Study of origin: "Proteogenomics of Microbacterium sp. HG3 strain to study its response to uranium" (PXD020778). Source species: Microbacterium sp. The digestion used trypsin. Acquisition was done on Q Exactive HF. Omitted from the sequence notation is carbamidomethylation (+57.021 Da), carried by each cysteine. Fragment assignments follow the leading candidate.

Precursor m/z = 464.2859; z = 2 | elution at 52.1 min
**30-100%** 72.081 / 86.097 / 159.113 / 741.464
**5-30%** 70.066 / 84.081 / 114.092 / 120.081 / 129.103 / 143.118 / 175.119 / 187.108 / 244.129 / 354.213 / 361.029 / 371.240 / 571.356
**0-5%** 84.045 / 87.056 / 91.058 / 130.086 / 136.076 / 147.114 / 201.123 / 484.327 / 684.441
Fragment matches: 175.12 [y1], 371.24 [y3], 484.33 [y4], 571.36 [y5], 684.44 [y6], 741.46 [y7], 187.11 [b2], 244.13 [b3], 354.21 [y3-NH3], 159.11 [a2], 201.12 [int(LS)], 70.07 [immonium P], 72.08 [immonium V], 86.10 [immonium L/I]
Candidate peptides:
* SVGLSLPVR | 0.99
Mods: none | Molecular formula: C41H74N12O12 | Monoisotopic mass: 926.5549 Da | Precursor mass error: +2.5 ppm | Bond coverage: 6 of 8 | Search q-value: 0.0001 | Residues the ladder does not order: S1-V2, P7-V8